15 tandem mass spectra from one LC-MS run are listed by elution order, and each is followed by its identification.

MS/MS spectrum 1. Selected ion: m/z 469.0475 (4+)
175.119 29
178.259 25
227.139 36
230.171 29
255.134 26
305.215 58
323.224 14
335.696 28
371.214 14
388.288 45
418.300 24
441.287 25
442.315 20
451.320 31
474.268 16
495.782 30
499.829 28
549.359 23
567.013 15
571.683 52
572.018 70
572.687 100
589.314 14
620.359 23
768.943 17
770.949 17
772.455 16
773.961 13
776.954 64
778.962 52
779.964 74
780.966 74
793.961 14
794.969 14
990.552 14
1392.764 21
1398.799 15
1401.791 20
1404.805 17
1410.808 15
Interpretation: [TMTpro]-LSDRVDK[TMTpro]K[TMTpro]
Probability correct: 99%
Other candidates: none close
Modified residues: a TMTpro tag on the N-terminus, a TMTpro tag on K7 and a TMTpro tag on K8
Theoretical neutral mass: 1872.1614 Da
Measured neutral mass: 1872.161 Da
Fragment ions: tag ion (305.215); b1+ (418.300); y2++ (442.315); y1+ (451.320); b6++ (495.782); y3++ (499.829); y4++ (549.359); b3+ (620.359); b6+ (990.552)

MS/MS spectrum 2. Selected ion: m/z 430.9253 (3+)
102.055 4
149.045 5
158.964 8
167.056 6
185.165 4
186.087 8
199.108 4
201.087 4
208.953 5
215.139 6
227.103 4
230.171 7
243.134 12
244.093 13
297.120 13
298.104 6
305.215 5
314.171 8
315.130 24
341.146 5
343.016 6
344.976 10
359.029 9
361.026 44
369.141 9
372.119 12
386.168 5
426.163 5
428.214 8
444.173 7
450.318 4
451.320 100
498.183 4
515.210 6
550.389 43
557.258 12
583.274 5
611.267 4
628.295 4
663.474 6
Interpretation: [Acetyl]-M[Oxidation]NARPLVK[TMTpro]
Probability correct: 85%
Other candidates: anything else [15%]
Modified residues: acetylation on the N-terminus, oxidation on M1 and a TMTpro tag on K8
Theoretical neutral mass: 1289.7450 Da
Measured neutral mass: 1289.754 Da
Fragment ions: tag ion (305.215); y1+ (451.320); y2+ (550.389); b5-NH3+ (611.267); b5+ (628.295); y3+ (663.474)

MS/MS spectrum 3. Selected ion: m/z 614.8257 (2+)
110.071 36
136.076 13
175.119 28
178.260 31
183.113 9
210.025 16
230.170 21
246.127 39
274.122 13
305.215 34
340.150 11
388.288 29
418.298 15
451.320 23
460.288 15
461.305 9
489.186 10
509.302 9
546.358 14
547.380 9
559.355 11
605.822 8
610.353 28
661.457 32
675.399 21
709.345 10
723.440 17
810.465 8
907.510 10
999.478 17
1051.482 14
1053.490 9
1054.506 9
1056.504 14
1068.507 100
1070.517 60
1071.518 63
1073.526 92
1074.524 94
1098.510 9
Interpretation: [TMTpro]-GFTIC[Carbamidomethyl]GNR
Probability correct: 90%
Other candidates: none close
Modified residues: a TMTpro tag on the N-terminus and carbamidomethylation on C5
Theoretical neutral mass: 1227.6355 Da
Measured neutral mass: 1227.637 Da
Fragment ions: y1+ (175.119); tag ion (305.215); y4-NH3+ (489.186); b2+ (509.302); prec-H2O++ (605.822); b3+ (610.353); b4+ (723.440)

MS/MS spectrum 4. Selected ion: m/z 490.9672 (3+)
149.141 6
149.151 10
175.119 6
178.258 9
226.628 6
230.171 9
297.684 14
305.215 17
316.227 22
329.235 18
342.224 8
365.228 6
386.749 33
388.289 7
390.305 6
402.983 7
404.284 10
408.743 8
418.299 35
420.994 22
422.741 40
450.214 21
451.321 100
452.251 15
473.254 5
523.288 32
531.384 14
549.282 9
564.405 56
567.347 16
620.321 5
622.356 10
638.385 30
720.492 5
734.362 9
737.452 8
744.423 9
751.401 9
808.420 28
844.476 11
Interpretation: [TMTpro]-M[Oxidation]AVEGVLK[TMTpro]
Probability correct: 99%
Other candidates: none close
Modified residues: a TMTpro tag on the N-terminus, oxidation on M1 and a TMTpro tag on K8
Theoretical neutral mass: 1469.8773 Da
Measured neutral mass: 1469.880 Da
Fragment ions: tag ion (305.215); y1+ (451.321); b1+ (452.251); b2+ (523.288); y2+ (564.405); b3+ (622.356); y4+ (720.492); b5-CH4SO+ (744.423); b4+ (751.401); b5+ (808.420)

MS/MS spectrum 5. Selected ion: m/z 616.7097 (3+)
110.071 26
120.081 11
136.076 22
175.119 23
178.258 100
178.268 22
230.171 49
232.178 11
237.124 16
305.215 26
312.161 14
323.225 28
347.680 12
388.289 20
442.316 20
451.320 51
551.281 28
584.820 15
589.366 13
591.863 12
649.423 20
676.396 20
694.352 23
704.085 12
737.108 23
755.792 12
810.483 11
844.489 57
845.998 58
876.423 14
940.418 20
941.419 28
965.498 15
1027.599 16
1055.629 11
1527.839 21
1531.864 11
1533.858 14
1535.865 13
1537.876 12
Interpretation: [TMTpro]-MDLSVDK[TMTpro]K[TMTpro]
Probability correct: 90%
Other candidates: none close
Modified residues: a TMTpro tag on the N-terminus, a TMTpro tag on K7 and a TMTpro tag on K8
Theoretical neutral mass: 1847.1008 Da
Measured neutral mass: 1847.107 Da
Fragment ions: tag ion (305.215); y2++ (442.316); y1+ (451.320); b2+ (551.281); y6++ (649.423); b6+ (965.498)

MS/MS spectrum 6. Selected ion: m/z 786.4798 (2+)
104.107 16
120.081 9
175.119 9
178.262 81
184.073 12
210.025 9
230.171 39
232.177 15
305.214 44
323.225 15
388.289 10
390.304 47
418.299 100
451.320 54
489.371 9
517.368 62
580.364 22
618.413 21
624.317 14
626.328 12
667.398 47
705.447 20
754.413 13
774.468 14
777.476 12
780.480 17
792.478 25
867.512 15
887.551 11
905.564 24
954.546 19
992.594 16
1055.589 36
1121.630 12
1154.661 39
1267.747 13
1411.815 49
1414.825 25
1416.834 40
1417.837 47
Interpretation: [TMTpro]-IVTSSLSEK[TMTpro]
Probability correct: 99%
Other candidates: none close
Modified residues: a TMTpro tag on the N-terminus and a TMTpro tag on K9
Theoretical neutral mass: 1570.9427 Da
Measured neutral mass: 1570.945 Da
Fragment ions: tag ion (305.214); a1+ (390.304); b1+ (418.299); y1+ (451.320); a2+ (489.371); b2+ (517.368); y2+ (580.364); b3+ (618.413); y3+ (667.398); b4+ (705.447); b5-H2O+ (774.468); prec-H2O++ (777.476); y4+ (780.480); b5+ (792.478); y5+ (867.512); b6-H2O+ (887.551); b6+ (905.564); y6+ (954.546); b7+ (992.594); y7+ (1055.589); b8+ (1121.630); y8+ (1154.661)

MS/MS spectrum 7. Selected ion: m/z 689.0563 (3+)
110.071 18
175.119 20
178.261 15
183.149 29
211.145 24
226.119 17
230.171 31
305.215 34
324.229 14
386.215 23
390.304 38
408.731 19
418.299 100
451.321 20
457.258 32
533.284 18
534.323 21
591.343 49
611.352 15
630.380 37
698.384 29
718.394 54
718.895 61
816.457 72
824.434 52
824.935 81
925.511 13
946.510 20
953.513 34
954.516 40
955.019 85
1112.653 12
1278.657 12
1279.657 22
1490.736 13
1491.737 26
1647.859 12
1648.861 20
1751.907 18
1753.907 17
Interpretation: [TMTpro]-LPDGHEFK[TMTpro]FPNR
Probability correct: 95%
Other candidates: none close
Modified residues: a TMTpro tag on the N-terminus and a TMTpro tag on K8
Theoretical neutral mass: 2064.1402 Da
Measured neutral mass: 2064.147 Da
Fragment ions: Imm-H (110.071); y1+ (175.119); tag ion (305.215); y3+ (386.215); a1+ (390.304); b1+ (418.299); y4+ (533.284); b3+ (630.380); y9++ (718.394); y9++ isotope (718.895); y11++ (824.434); y11++ isotope (824.935); y6+ (1112.653); y11+ (1647.859); y11+ isotope (1648.861)
Likely interfering peptide: [TMTpro]-ASAGPQPLLVQSC[Carbamidomethyl]K[TMTpro], charge 3, m/z 688.73; its peaks: y1+ (451.321); b3+ (534.323); b4+ (591.343); y2+ (611.352); y3+ (698.384); b6+ (816.457); y5+ (925.511)

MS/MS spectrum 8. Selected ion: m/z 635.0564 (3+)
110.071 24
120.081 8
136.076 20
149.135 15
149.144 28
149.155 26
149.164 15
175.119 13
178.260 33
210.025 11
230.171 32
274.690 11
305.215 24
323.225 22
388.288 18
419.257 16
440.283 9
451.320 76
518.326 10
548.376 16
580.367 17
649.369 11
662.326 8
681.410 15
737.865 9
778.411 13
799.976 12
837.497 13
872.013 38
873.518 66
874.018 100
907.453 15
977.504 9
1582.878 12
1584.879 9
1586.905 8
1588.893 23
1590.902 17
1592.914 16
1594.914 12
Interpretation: [TMTpro]-NVMEELK[TMTpro]K[TMTpro]
Probability correct: 99%
Other candidates: none close
Modified residues: a TMTpro tag on the N-terminus, a TMTpro tag on K7 and a TMTpro tag on K8
Theoretical neutral mass: 1902.1430 Da
Measured neutral mass: 1902.147 Da
Fragment ions: tag ion (305.215); b1+ (419.257); y1+ (451.320); b2+ (518.326); b3+ (649.369); b4+ (778.411); b5+ (907.453)

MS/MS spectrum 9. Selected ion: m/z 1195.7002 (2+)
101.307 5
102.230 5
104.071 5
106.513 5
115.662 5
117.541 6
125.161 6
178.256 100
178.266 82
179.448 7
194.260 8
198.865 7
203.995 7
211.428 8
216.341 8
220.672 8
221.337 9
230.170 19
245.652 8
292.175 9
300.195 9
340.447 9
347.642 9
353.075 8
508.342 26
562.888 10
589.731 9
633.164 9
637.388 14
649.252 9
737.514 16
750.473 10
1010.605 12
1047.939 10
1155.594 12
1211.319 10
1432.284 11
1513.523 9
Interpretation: [TMTpro]-K[TMTpro]GTDFQLNQLEGK[TMTpro]
Probability correct: 90%
Other candidates: none close
Modified residues: a TMTpro tag on the N-terminus, a TMTpro tag on K1 and a TMTpro tag on K13
Theoretical neutral mass: 2389.3787 Da
Measured neutral mass: 2389.386 Da
Fragment ions: y2+ (508.342); y3+ (637.388); b1+ (737.514); y4+ (750.473); b4+ (1010.605)

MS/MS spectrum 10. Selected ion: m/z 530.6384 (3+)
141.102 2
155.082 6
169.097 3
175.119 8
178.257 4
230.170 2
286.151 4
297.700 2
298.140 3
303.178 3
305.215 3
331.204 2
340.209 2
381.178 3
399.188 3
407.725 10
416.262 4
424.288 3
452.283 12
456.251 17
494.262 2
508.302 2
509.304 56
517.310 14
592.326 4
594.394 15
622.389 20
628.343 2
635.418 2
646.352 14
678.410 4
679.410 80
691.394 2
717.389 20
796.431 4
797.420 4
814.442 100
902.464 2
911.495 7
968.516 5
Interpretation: [TMTpro]-FGIGPPAETIQR
Probability correct: 99%
Other candidates: none close
Modified residues: a TMTpro tag on the N-terminus
Theoretical neutral mass: 1588.8898 Da
Measured neutral mass: 1588.893 Da
Fragment ions: int(PA-CO) (141.102); int(GP) (155.082); int(PA) (169.097); y1+ (175.119); y2-NH3+ (286.151); int(PAE) (298.140); y2+ (303.178); tag ion (305.215); int(PAET) (399.188); y7++ (407.725); y3+ (416.262); a1+ (424.288); b1+ (452.283); y8++ (456.251); b2+ (509.304); y4+ (517.310); a3+ (594.394); b3+ (622.389); y5-H2O+ (628.343); y5+ (646.352); b4+ (679.410); y6+ (717.389); y7-H2O+ (796.431); y7-NH3+ (797.420); y7+ (814.442); y8+ (911.495); y9+ (968.516)

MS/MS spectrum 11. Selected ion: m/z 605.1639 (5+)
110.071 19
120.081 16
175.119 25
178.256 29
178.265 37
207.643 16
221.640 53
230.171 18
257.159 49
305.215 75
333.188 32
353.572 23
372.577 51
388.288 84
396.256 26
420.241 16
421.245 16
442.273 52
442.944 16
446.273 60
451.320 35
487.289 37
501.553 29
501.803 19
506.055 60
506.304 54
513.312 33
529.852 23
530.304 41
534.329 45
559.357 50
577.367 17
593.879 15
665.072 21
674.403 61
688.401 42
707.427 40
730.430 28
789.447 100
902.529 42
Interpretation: [TMTpro]-HALK[TMTpro]GAGTDEK[TMTpro]VLTEIIASR
Probability correct: 99%
Other candidates: none close
Modified residues: a TMTpro tag on the N-terminus, a TMTpro tag on K4 and a TMTpro tag on K11
Theoretical neutral mass: 3020.7804 Da
Measured neutral mass: 3020.783 Da
Fragment ions: Imm-H (110.071); y1+ (175.119); b1++ (221.640); b2++ (257.159); tag ion (305.215); y3+ (333.188); b4+++ (353.572); b5+++ (372.577); b6+++ (396.256); b1+ (442.273); y4+ (446.273); b9+++ (487.289); b2+ (513.312); b4++ (529.852); b10+++ (530.304); y5+ (559.357); b6++ (593.879); b11+++ (674.403); y6+ (688.401); b12+++ (707.427); b9++ (730.430); y7+ (789.447); y8+ (902.529)

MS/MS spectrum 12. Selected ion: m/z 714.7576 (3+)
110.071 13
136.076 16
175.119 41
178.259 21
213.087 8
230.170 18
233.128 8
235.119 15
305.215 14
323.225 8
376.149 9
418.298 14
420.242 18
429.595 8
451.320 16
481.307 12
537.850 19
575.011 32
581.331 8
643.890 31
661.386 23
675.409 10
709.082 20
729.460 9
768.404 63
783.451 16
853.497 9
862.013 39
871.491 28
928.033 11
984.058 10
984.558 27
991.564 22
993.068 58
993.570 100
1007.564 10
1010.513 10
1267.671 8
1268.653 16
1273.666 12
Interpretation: [TMTpro]-DK[TMTpro]RFEELTNLIR
Probability correct: 90%
Other candidates: none close
Modified residues: a TMTpro tag on the N-terminus and a TMTpro tag on K2
Theoretical neutral mass: 2141.2454 Da
Measured neutral mass: 2141.251 Da
Fragment ions: y1+ (175.119); tag ion (305.215); b1+ (420.242); y11+++ (575.011); prec-NH3+++ (709.082); y6+ (729.460); y11-NH3++ (853.497); y11++ (862.013); b9++ (871.491); b10++ (928.033)

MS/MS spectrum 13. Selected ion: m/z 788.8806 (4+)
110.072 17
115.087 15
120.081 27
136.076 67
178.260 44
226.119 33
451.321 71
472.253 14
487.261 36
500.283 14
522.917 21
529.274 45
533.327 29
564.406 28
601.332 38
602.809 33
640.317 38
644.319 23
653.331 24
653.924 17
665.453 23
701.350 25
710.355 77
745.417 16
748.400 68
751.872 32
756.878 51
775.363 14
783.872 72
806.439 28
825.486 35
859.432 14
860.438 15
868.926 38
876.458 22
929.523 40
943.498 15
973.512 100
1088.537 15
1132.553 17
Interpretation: [TMTpro]-LDWSHNFTNM[Oxidation]LGYTDPQFTELM[Oxidation]R
Probability correct: 90%
Other candidates: none close
Modified residues: a TMTpro tag on the N-terminus, oxidation on M10 and oxidation on M22
Theoretical neutral mass: 3151.4704 Da
Measured neutral mass: 3151.493 Da
Fragment ions: Imm-H (110.072); Imm-F (120.081); Imm-Y (136.076); int(PQ) (226.119); b5++ (472.253); y4-CH4SO+ (500.283); b6++ (529.274); b2+ (533.327); y5-CH4SO+ (601.332); b7++ (602.809); b8++ (653.331); b9-H2O++ (701.350); b9++ (710.355); y6-CH4SO+ (748.400); b10-NH3++ (775.363); b10++ (783.872); b4+ (806.439); b12++ (868.926); y7-CH4SO+ (876.458); b5+ (943.498); y8-CH4SO+ (973.512); y9-CH4SO+ (1088.537)

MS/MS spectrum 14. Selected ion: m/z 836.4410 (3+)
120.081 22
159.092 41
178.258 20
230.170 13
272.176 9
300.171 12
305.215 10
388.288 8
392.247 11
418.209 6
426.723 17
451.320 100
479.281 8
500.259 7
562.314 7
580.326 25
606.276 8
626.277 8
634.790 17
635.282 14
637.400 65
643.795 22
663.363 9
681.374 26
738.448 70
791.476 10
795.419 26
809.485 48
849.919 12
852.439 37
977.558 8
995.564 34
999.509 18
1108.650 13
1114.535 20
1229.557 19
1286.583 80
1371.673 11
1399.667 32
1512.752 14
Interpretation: [TMTpro]-SSTTNGFDDGIIWATWK[TMTpro]
Probability correct: 99%
Other candidates: none close
Modified residues: a TMTpro tag on the N-terminus and a TMTpro tag on K17
Theoretical neutral mass: 2506.2989 Da
Measured neutral mass: 2506.301 Da
Fragment ions: Imm-F (120.081); Imm-W (159.092); int(IW-CO) (272.176); int(IW) (300.171); tag ion (305.215); b1+ (392.247); y1+ (451.320); b2+ (479.281); b3-H2O+ (562.314); b3+ (580.326); y2+ (637.400); b4-H2O+ (663.363); b4+ (681.374); y3+ (738.448); y4-H2O+ (791.476); b5+ (795.419); y4+ (809.485); b6+ (852.439); y5-H2O+ (977.558); y5+ (995.564); b7+ (999.509); y6+ (1108.650); b8+ (1114.535); b9+ (1229.557); b10+ (1286.583); a11+ (1371.673); b11+ (1399.667); b12+ (1512.752)

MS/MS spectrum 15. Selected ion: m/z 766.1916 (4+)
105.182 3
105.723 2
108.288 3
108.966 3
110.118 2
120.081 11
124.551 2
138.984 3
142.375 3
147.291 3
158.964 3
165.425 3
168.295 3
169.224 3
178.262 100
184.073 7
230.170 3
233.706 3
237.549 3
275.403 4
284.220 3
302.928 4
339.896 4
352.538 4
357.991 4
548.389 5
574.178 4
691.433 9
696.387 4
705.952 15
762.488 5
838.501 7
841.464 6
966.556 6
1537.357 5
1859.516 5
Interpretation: [TMTpro]-VSSIFQEEEGQIWELVK[TMTpro]K[TMTpro]
Probability correct: 90%
Other candidates: none close
Modified residues: a TMTpro tag on the N-terminus, a TMTpro tag on K17 and a TMTpro tag on K18
Theoretical neutral mass: 3060.7317 Da
Measured neutral mass: 3060.737 Da
Fragment ions: Imm-F (120.081); y4++ (548.389); b4+ (691.433); y6++ (705.952); y7++ (762.488); b5+ (838.501); b6+ (966.556)

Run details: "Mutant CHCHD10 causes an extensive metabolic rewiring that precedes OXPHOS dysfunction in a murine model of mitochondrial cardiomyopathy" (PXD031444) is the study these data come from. Species sampled: Mus musculus. Experimental condition: material: heart. For digestion, trypsin was used. The measurements used Orbitrap Fusion Lumos as the mass spectrometer and HCD for fragmentation.